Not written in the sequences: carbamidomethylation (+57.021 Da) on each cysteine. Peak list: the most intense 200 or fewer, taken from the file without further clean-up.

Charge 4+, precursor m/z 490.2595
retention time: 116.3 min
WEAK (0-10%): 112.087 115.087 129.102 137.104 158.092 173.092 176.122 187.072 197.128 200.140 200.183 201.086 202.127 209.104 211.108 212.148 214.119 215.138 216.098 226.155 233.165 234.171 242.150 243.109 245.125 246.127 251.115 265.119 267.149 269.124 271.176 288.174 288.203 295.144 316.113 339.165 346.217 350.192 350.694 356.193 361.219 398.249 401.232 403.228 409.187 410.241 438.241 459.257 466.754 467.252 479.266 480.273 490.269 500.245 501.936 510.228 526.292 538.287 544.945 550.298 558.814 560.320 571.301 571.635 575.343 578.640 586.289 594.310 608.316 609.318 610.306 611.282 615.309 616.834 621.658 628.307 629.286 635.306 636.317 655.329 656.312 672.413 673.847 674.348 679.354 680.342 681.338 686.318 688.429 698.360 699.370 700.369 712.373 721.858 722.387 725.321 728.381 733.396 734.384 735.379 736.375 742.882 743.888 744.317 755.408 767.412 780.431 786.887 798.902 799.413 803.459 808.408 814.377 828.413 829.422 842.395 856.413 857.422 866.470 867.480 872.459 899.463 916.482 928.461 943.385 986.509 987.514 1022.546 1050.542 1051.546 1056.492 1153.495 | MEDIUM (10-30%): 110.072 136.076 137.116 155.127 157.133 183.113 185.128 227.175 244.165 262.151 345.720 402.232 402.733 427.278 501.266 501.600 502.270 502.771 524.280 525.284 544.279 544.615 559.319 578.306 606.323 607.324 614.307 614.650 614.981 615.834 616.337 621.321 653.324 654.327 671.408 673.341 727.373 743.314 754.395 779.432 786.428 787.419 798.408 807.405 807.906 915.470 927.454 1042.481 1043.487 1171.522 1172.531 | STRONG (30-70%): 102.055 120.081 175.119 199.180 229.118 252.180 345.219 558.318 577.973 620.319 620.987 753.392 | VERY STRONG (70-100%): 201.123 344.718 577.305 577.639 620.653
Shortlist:
1) VEVERDNLAEDIMRLR (0.99)
Theoretical neutral mass: 1957.0051 Da; Mass error: +1.9 ppm; Backbone bonds with an ion: 14 of 15; Protein match: Vimentin (VIM, P08670); Species: Homo sapiens; Observed mass: 1957.009 Da
Fragment assignments: 201.123 [a2]; 344.718 [y5 2+]; 577.305 [y14 3+]; 577.639 [y14 3+ iso1]; 620.653 [y15 3+ iso1]; 620.319 [y15 3+]; 175.119 [y1]; 345.219 [y5 2+ iso1]; 620.987 [y15 3+ iso2]; 577.973 [y14 3+ iso2]; 229.118 [b2]; 558.318 [y4-NH3]; 102.055 [imm E]; 402.232 [y6 2+]; 502.270 [y8 2+]; 157.133 [int LA-CO]; 578.306 [y14 3+ iso3]; 786.428 [y6-NH3]; 621.321 [y15 3+ iso3]; 501.266 [y12 3+]; 345.720 [y5 2+ iso2]; 915.470 [y7-NH3]; 807.405 [y13-NH3 2+]; 615.834 [y10 2+]; 559.319 [y4-NH3 iso1]; 616.337 [y10 2+ iso1]; 544.615 [y13 3+ iso1]; 671.408 [y5-NH3]; 501.600 [y12 3+ iso1]; 807.906 [y13-NH3 2+ iso1]; 427.278 [y3-NH3]; 544.279 [y13 3+]; 673.341 [y11 2+]; 502.771 [y8 2+ iso1]; 185.128 [int LA]; 402.733 [y6 2+ iso1]; 466.754 [y7 2+]; 986.509 [y8-NH3]; 202.127 [a2 iso1]; 673.847 [y11 2+ iso1]; 288.203 [y2]; 158.092 [y1-NH3]; 112.087 [imm R-NH3]; 616.834 [y10 2+ iso2]; 808.408 [y13-NH3 2+ iso2]; 575.343 [y4]; 544.945 [y13 3+ iso2]; 211.108 [b2-H2O]; 742.882 [y12-NH3 2+]; 316.113 [int AED]; 288.174 [y4 2+]; 672.413 [y5-NH3 iso1]; 201.086 [int AE]; 173.092 [int AE-CO]; 560.320 [y4-NH3 iso2]; 674.348 [y11 2+ iso2]; 500.245 [int VERD]; 842.395 [b7]; 987.514 [y8-NH3 iso1]; 803.459 [y6]; 688.429 [y5]; 501.936 [y12 3+ iso2]; 401.232 [int IMR]; 176.122 [y1 iso1]; 271.176 [y2-NH3]; 550.298 [y9-NH3 2+]; 467.252 [y7 2+ iso1]

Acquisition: This sample is of Homo sapiens origin. Proteins were digested with trypsin. Peptide fragmentation: HCD.